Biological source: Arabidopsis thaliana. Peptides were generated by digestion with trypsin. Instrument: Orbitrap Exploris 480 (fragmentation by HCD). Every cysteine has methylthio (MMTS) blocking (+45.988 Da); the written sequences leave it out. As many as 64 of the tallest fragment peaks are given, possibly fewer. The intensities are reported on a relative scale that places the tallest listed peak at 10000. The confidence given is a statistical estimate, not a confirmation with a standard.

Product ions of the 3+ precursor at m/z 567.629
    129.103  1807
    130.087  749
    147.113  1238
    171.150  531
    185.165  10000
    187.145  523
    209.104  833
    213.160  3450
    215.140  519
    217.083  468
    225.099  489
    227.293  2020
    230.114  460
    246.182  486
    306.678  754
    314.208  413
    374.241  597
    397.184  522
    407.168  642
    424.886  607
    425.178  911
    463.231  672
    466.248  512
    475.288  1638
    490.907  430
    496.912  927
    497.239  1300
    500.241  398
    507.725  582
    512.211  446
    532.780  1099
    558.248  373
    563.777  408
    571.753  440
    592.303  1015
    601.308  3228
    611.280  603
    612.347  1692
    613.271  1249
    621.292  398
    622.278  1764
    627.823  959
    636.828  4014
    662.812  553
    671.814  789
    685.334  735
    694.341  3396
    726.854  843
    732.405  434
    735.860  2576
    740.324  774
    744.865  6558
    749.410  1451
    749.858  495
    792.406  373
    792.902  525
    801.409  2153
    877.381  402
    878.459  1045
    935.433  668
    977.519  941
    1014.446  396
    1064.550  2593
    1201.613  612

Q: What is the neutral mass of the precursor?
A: With 1.00728 as the proton mass, (m/z − 1.00728) × 3 = 1699.865 Da.

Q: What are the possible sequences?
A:
  VLTN[+0.9840]AHSVEHHTQVK: 0.99

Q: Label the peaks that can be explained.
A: y1-H2O+ at 129.103, y1-NH3+ at 130.087, y1+ at 147.113, a2+ at 185.165, internal LT-CO at 187.145, internal AH at 209.104, b2+ at 213.160, internal LT at 215.140, internal TN[+0.9840] at 217.083, internal HS at 225.099, internal TQ at 230.114, y2+ at 246.182, y5++ at 306.678, b3+ at 314.208, y3+ at 374.241, internal TN[+0.9840]AH at 425.178, y12+++ at 463.231, y4+ at 475.288, y13+++ at 496.912, y9++ at 532.780, y10-H2O++ at 592.303, y10++ at 601.308, y5+ at 612.347, y11-H2O++ at 627.823, y11++ at 636.828, y12-H2O++ at 685.334, y12++ at 694.341, y13-H2O++ at 735.860, y13++ at 744.865, y6+ at 749.410, y14-H2O++ at 792.406, y14-NH3++ at 792.902, y14++ at 801.409, y7+ at 878.459, y8+ at 977.519, y9+ at 1064.550, y10+ at 1201.613